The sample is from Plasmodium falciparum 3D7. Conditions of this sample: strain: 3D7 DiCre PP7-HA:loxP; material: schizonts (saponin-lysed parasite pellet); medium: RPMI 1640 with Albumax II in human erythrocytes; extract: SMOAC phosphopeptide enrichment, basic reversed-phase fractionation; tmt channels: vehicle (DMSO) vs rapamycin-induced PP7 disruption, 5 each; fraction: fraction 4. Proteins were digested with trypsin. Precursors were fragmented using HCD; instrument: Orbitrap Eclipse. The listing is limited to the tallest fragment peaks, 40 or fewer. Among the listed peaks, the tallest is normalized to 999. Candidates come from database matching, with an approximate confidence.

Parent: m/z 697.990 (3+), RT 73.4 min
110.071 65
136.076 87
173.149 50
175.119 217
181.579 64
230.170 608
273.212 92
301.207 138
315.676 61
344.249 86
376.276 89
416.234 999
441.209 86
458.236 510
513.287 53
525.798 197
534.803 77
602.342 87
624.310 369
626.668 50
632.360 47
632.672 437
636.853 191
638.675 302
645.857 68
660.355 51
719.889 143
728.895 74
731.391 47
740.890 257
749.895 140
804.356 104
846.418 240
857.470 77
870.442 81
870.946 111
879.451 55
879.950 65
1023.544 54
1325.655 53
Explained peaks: y1 at 175.12; y4 at 458.24; b1 at 301.21; b2 at 416.23; b3 at 513.29; b4 at 660.36; b5 at 731.39; b6 at 846.42; b7++ at 602.34; y4-NH3 at 441.21; y6-H3PO4 at 624.31; b8-H3PO4++ at 636.85; a1 at 273.21; a4 at 632.36; tag ion at 230.17
Ranking:
  (tmt)-ADPFADK(tmt)S(ph)PS(ph)PGER 99%
Modifications: a TMT 6/10/11-plex tag on the N-terminus, a TMT 6/10/11-plex tag on K7, phosphorylation on S8 and phosphorylation on S10
Monoisotopic mass: 2090.9481 Da
Matched intensity: 57%
Backbone bonds with an ion: 9 of 13
Protein's organism: Plasmodium falciparum
Measured neutral mass: 2090.948 Da
Order taken from the database: S8-S10, P11-E13